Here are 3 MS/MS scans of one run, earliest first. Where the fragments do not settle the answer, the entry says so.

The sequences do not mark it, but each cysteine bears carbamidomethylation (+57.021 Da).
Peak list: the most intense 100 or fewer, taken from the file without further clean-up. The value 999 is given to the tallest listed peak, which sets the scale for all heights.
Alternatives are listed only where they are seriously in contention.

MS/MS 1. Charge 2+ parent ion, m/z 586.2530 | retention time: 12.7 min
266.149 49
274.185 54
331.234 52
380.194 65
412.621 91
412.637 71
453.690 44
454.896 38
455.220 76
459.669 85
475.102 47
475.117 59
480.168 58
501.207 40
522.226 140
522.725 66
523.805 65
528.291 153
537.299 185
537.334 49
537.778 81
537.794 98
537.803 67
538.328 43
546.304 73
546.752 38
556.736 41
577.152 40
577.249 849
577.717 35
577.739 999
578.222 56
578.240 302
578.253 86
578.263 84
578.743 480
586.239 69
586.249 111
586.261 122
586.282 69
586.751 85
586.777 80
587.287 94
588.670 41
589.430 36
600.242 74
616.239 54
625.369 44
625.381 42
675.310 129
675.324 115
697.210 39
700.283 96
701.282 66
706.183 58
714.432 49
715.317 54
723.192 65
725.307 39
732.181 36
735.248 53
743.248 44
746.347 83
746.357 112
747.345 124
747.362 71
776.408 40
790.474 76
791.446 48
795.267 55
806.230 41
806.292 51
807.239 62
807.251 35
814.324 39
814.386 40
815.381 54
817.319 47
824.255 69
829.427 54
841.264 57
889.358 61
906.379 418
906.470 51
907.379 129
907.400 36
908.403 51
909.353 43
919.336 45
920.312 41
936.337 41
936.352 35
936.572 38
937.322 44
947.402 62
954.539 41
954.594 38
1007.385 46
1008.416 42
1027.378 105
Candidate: QHCAY[+79.9663]TIAK
Posterior probability: 99%
Protein match: Hydroxysteroid dehydrogenase-like protein 2 (HSDL2, Q6YN16)
Species: Homo sapiens
Explained peaks:
331.234: y3+
412.621: b6-NH3++
453.690: y7++
475.102: int. CAY[+79.9663]
480.168: b4-NH3+
522.226: y8++
522.725: y8++ isotope
577.249: precursor-H2O++
577.739: precursor-NH3++
578.240: precursor-NH3++ isotope
586.249: precursor++
586.751: precursor++ isotope
675.310: y5+
723.192: b5-NH3+
746.347: y6+
841.264: b6+
889.358: y7-NH3+
906.379: y7+
907.379: y7+ isotope
936.337: b7-H2O+
937.322: b7-NH3+
1007.385: b8-H2O+

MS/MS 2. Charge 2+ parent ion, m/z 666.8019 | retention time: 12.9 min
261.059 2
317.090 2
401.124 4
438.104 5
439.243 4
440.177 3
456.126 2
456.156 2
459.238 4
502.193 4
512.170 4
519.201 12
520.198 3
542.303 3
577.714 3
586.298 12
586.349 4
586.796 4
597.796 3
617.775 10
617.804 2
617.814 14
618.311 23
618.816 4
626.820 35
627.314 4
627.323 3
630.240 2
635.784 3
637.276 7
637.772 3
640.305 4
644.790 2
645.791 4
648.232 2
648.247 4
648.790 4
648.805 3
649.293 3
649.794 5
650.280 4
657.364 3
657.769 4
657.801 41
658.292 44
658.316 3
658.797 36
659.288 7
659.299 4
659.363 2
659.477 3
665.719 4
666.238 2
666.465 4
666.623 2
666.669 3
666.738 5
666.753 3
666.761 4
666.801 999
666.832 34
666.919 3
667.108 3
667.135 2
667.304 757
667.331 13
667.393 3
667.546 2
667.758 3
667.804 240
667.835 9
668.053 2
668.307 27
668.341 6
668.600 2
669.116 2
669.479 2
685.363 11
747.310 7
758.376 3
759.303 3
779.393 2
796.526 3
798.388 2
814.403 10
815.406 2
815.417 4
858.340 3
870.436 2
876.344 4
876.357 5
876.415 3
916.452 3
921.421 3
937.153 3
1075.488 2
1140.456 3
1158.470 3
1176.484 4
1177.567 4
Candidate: RTAQEVETY[+79.9663]R
Posterior probability: 99%
Protein match: Probable ATP-dependent RNA helicase DDX5 (DDX5, P17844)
Species: Homo sapiens
Explained peaks:
401.124: y2-NH3+
439.243: b4-H2O+
519.201: y3+
586.298: b5+
617.814: precursor-H3PO4++
630.240: y4-H2O+
648.232: y4+
657.364: a6+
657.801: precursor-H2O++
658.292: precursor-NH3++
658.797: precursor-NH3++ isotope
659.299: precursor-NH3++ 2nd isotope
666.801: precursor++
685.363: b6+
747.310: y5+
814.403: b7+
815.406: b7+ isotope
858.340: y6-H2O+
876.344: y6+
1140.456: b9-H2O+
1158.470: b9+
1176.484: y9+

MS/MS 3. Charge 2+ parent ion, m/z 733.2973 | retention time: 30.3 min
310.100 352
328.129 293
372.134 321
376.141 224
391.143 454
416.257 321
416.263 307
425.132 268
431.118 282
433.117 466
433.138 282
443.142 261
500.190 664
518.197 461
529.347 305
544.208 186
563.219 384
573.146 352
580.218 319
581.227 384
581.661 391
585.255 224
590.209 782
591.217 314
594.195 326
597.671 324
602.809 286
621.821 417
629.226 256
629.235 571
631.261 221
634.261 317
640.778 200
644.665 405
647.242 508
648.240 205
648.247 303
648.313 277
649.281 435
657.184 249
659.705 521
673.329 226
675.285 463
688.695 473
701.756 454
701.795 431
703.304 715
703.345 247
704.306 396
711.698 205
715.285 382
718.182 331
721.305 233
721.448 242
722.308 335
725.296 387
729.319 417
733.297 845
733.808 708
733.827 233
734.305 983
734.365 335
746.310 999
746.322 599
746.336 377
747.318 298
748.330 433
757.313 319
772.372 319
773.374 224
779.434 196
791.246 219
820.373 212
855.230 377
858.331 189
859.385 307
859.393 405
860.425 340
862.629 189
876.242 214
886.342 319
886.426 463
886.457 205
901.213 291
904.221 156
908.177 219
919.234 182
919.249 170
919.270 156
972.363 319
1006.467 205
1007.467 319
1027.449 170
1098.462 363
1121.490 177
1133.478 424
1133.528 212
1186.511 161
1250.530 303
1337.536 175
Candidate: EGMDM[+15.9949]NY[+79.9663]IIQR
Posterior probability: 80%
Competing matches: EGM[+15.9949]DMNY[+79.9663]IIQR - 10%
The fragments leave the site open.
Protein match: SAP30-binding protein (SAP30BP, Q9UHR5)
Species: Homo sapiens
Explained peaks (top candidate):
416.263: y3+
433.138: b4+
529.347: y4+
631.261: y9-H2O++
733.297: precursor++
772.372: y5+
773.374: y5+ isotope
886.426: y6+
919.234: b7-H2O+

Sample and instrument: Species of origin: Homo sapiens. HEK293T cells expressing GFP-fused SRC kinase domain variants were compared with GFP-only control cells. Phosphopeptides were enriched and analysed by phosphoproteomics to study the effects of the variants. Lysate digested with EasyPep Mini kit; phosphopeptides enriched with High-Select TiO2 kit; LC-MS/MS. The digestion used trypsin.